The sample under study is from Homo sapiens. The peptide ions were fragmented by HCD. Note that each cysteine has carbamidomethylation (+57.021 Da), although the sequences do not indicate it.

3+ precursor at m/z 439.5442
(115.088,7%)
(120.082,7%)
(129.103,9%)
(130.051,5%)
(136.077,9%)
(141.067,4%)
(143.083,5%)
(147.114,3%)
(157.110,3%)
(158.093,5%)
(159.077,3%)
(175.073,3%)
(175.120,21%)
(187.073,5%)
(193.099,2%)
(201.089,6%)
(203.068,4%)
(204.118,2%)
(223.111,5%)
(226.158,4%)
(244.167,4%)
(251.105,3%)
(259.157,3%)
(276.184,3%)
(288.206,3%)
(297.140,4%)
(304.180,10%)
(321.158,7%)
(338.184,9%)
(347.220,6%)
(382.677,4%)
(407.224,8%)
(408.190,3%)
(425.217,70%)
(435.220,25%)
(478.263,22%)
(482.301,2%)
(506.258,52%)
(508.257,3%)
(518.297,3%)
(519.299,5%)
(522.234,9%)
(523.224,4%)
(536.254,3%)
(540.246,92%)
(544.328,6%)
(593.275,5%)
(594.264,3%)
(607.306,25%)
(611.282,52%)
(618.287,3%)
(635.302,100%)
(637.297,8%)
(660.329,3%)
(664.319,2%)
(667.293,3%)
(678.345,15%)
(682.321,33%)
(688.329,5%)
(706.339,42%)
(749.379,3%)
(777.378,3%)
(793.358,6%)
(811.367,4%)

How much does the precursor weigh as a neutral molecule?
Applying (m/z − 1.00728) × 3 yields 1315.611 Da.

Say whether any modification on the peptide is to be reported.
No, none to report.

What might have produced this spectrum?
1) RFMAEAADSYR | 0.99

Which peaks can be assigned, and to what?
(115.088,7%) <int AA-CO>
(120.082,7%) <immonium F>
(129.103,9%) <n/a>
(130.051,5%) <n/a>
(136.077,9%) <immonium Y>
(141.067,4%) <n/a>
(143.083,5%) <int AA>
(147.114,3%) <n/a>
(157.110,3%) <y1-H2O>
(158.093,5%) <y1-NH3>
(159.077,3%) <int AD-CO>
(175.073,3%) <int DS-CO>
(175.120,21%) <y1>
(187.073,5%) <int AD>
(193.099,2%) <n/a>
(201.089,6%) <int AE>
(203.068,4%) <int DS>
(204.118,2%) <n/a>
(223.111,5%) <int SY-CO>
(226.158,4%) <n/a>
(244.167,4%) <n/a>
(251.105,3%) <int SY>
(259.157,3%) <n/a>
(276.184,3%) <a2>
(288.206,3%) <n/a>
(297.140,4%) <y5-H2O 2+>
(304.180,10%) <b2>
(321.158,7%) <y2-NH3>
(338.184,9%) <y2>
(347.220,6%) <n/a>
(382.677,4%) <n/a>
(407.224,8%) <a3>
(408.190,3%) <y3-NH3>
(425.217,70%) <y3>
(435.220,25%) <b3>
(478.263,22%) <a4>
(482.301,2%) <n/a>
(506.258,52%) <b4>
(508.257,3%) <n/a>
(518.297,3%) <n/a>
(519.299,5%) <n/a>
(522.234,9%) <y4-H2O>
(523.224,4%) <y4-NH3>
(536.254,3%) <n/a>
(540.246,92%) <y4>
(544.328,6%) <n/a>
(593.275,5%) <y5-H2O>
(594.264,3%) <n/a>
(607.306,25%) <a5>
(611.282,52%) <y5>
(618.287,3%) <n/a>
(635.302,100%) <b5>
(637.297,8%) <n/a>
(660.329,3%) <n/a>
(664.319,2%) <n/a>
(667.293,3%) <n/a>
(678.345,15%) <a6>
(682.321,33%) <y6>
(688.329,5%) <b6-H2O>
(706.339,42%) <b6>
(749.379,3%) <a7>
(777.378,3%) <b7>
(793.358,6%) <y7-H2O>
(811.367,4%) <y7>

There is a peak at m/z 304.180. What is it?
The signal at m/z 304.180 corresponds to b2, namely the first 2 residues (RF), charge 1+.

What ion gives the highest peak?
The ion observed at m/z 635.302 is b5. It represents the first 5 residues (RFMAE), charge 1+.

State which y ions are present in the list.
y1, y2, y3, y4, y5, y6 and y7.

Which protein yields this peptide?
Breast cancer anti-estrogen resistance protein 3 (BCAR3, O75815), residues 748 to 758.